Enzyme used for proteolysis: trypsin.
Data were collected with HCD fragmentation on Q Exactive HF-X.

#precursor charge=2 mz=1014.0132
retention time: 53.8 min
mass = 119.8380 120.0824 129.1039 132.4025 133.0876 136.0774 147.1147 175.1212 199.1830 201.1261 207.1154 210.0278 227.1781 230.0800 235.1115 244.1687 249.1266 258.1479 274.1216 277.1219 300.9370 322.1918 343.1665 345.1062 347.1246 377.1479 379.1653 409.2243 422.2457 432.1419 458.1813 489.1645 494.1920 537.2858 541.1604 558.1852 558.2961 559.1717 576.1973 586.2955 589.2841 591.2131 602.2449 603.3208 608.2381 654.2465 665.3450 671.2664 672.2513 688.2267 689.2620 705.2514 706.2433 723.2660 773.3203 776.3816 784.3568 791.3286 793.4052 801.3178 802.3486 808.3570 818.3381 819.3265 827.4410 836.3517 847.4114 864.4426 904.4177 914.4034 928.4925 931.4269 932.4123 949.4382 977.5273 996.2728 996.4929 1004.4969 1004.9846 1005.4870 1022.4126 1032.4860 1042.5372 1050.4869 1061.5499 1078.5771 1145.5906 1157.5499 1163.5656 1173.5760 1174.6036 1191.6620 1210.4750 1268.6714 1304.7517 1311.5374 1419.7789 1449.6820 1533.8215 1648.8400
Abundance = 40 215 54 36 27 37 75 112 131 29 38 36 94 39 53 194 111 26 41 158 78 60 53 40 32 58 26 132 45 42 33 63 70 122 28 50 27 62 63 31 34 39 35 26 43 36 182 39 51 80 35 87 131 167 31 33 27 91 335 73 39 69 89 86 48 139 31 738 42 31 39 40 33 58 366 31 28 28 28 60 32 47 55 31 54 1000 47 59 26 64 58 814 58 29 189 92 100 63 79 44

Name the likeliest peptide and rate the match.
FSGSDNDIITLAQQQSFR
Reliability: 99%

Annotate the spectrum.
175.1212 [y(1)] | 322.1918 [y(2)] | 409.2243 [y(3)] | 537.2858 [y(4)] | 665.3450 [y(5)] | 793.4052 [y(6)] | 864.4426 [y(7)] | 977.5273 [y(8)] | 1078.5771 [y(9)] | 1191.6620 [y(10)] | 1304.7517 [y(11)] | 1419.7789 [y(12)] | 1533.8215 [y(13)] | 1648.8400 [y(14)] | 235.1115 [b(2)] | 379.1653 [b(4)] | 494.1920 [b(5)] | 608.2381 [b(6)] | 723.2660 [b(7)] | 836.3517 [b(8)] | 949.4382 [b(9)] | 1050.4869 [b(10)] | 1163.5656 [b(11)] | 776.3816 [y(6)-NH3] | 847.4114 [y(7)-NH3] | 1061.5499 [y(9)-NH3] | 274.1216 [b(3)-H2O] | 591.2131 [b(6)-NH3] | 705.2514 [b(7)-H2O] | 706.2433 [b(7)-NH3] | 818.3381 [b(8)-H2O] | 819.3265 [b(8)-NH3] | 931.4269 [b(9)-H2O] | 932.4123 [b(9)-NH3] | 207.1154 [a(2)] | 808.3570 [a(8)] | 1005.4870 [p-NH3++] | 199.1830 [internal II-CO] | 227.1781 [internal II] | 230.0800 [internal DN] | 343.1665 [internal NDI] | 345.1062 [internal DND] | 347.1246 [internal SGSD] | 432.1419 [internal SDND] | 120.0824 [imm(F)]

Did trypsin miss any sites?
None were missed.

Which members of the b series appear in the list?
b2, b4, b5, b6, b7, b8, b9, b10 and b11.